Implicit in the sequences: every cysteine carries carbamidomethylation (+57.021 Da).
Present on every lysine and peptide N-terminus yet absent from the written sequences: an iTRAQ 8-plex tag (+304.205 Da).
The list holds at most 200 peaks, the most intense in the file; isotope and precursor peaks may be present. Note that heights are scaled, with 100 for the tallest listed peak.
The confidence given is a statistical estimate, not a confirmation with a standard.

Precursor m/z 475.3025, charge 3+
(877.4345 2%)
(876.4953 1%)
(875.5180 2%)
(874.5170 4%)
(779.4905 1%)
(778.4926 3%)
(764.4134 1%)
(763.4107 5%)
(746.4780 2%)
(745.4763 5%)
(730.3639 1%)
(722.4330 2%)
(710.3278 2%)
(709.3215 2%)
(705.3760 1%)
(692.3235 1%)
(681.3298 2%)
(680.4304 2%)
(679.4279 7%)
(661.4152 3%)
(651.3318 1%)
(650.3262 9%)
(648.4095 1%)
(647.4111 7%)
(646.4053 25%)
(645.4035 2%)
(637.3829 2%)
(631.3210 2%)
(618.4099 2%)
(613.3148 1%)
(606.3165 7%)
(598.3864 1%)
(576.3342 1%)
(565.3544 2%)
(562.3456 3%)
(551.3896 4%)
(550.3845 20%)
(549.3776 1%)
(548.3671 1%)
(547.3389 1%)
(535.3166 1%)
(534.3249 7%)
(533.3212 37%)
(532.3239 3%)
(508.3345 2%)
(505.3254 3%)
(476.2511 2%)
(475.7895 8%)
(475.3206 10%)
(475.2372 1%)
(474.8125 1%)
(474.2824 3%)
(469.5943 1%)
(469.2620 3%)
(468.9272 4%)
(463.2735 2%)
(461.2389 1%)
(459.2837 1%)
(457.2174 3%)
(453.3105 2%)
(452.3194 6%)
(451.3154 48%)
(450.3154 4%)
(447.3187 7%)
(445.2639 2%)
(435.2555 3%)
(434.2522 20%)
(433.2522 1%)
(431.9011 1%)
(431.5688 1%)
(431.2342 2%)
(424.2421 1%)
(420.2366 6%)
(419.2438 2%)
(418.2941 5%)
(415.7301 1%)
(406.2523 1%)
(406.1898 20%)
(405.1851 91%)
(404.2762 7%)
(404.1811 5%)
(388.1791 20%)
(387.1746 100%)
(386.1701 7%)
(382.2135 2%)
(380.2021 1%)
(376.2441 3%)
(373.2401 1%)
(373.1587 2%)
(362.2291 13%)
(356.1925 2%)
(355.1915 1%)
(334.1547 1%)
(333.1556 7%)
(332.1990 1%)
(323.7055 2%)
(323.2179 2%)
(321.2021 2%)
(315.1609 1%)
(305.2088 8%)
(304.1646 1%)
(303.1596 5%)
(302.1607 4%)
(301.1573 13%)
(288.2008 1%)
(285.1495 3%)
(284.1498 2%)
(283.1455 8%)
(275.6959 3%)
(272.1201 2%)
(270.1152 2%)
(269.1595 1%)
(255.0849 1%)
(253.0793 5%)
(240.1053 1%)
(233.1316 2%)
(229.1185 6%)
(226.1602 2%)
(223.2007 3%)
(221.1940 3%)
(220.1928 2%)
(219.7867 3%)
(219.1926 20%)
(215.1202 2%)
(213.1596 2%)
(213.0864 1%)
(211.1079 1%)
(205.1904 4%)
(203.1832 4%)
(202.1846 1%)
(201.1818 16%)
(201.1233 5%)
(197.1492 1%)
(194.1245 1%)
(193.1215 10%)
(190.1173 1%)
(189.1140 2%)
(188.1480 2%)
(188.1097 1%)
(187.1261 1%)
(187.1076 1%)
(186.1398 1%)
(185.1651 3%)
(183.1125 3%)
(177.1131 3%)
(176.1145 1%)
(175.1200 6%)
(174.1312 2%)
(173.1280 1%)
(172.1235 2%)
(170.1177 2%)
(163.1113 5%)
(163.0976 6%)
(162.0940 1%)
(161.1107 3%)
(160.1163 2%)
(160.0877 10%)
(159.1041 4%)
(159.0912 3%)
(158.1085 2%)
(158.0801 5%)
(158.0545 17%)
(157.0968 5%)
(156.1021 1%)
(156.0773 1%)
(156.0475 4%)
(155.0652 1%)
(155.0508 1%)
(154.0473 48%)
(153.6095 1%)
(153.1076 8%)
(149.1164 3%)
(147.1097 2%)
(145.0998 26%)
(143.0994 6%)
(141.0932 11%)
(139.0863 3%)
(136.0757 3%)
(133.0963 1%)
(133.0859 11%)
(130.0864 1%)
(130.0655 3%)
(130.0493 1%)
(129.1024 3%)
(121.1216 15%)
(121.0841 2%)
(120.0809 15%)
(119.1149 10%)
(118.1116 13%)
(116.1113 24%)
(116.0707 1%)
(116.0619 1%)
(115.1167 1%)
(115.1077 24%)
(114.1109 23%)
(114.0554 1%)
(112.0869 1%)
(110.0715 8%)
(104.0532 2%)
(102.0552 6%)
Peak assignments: y1 (451.3154) | y1²⁺ (226.1602) | y2 (550.3845) | y2²⁺ (275.6959) | y3 (679.4279) | y4 (778.4926) | b1 (434.2522) | b2 (533.3212) | b3 (646.4053) | b4 (745.4763) | b5 (874.5170) | y3-H2O (661.4152) | a2 (505.3254) | a3 (618.4099) | immonium E (102.0552) | intact tag (305.2088) | reporter ion (114.1109) | reporter ion (115.1077) | reporter ion (115.1167) | reporter ion (116.1113) | reporter ion (118.1116) | reporter ion (119.1149) | reporter ion (121.1216) | b1 13C (435.2555) | y1 13C (452.3194) | b2 13C (534.3249) | y2 13C (551.3896) | b3 13C (647.4111) | b3 13C2 (648.4095) | y3 13C (680.4304) | b4 13C (746.4780) | y4 13C (779.4905) | b5 13C (875.5180)
Candidate peptides:
* EVIVEVK: 0.98
Modified residues: only the fixed ones | Formula: C51[13C]14H114N14[15N]2O18 | Monoisotopic mass: 1422.8907 Da | Precursor mass error: -3.6 ppm | Share of listed intensity explained: 29% | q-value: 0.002

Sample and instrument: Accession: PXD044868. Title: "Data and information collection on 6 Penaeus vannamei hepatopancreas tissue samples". In terms of species, the sample is from Penaeus vannamei. Conditions of this sample: material: hepatopancreas; treatment: white spot syndrome virus infection; time: 12 h post infection. enzyme=trypsin. Spectra from Q Exactive HF.